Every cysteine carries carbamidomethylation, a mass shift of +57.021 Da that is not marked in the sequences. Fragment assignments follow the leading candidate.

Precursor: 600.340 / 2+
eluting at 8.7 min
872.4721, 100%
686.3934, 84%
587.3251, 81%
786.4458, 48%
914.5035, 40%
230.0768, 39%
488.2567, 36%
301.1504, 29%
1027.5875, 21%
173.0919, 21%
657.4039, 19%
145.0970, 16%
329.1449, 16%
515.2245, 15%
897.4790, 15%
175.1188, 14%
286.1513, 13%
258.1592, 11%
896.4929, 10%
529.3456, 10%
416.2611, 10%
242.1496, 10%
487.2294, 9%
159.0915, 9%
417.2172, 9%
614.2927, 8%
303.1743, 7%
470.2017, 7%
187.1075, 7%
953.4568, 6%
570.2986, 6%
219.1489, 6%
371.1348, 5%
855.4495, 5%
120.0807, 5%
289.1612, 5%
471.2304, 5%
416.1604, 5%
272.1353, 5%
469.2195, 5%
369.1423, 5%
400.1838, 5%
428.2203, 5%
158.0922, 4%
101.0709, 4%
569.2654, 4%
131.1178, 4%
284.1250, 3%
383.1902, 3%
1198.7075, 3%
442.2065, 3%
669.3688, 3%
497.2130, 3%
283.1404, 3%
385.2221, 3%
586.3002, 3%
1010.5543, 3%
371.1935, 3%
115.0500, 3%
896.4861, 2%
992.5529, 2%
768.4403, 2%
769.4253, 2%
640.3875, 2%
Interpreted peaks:
m/z 175.12: y1
m/z 303.17: y2
m/z 416.26: y3
m/z 529.35: y4
m/z 657.40: y5
m/z 786.45: y6
m/z 914.50: y7
m/z 1027.59: y8
m/z 173.09: b2
m/z 158.09: y1-NH3
m/z 286.15: y2-NH3
m/z 768.44: y6-H2O
m/z 769.43: y6-NH3
m/z 896.49: y7-H2O
m/z 897.48: y7-NH3
m/z 1010.55: y8-NH3
m/z 145.10: a2
m/z 371.19: internal-LQE
m/z 101.07: Q immonium
Best candidate: TALQEQLLQR
Match confidence: firm
Share of listed intensity explained: 31%; Cleavages seen: 8 of 9; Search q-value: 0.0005; Residues the ladder does not order: T1-A2
Probable co-eluting peptide: GGDVWVVAQNR (2+), giving b2 115.05, b3 230.08, y2 289.16, b4 329.14, y3 417.22, y4 488.26, b5 515.22, y5 587.33, b6 614.29, y6 686.39, y7 872.47

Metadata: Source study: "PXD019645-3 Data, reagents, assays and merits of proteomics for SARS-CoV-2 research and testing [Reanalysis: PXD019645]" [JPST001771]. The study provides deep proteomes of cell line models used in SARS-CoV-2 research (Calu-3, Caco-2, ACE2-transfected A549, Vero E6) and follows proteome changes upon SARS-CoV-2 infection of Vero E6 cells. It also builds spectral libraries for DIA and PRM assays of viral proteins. Experimental condition: material: cells. The protease used was trypsin. Which instrument? Orbitrap Fusion Lumos.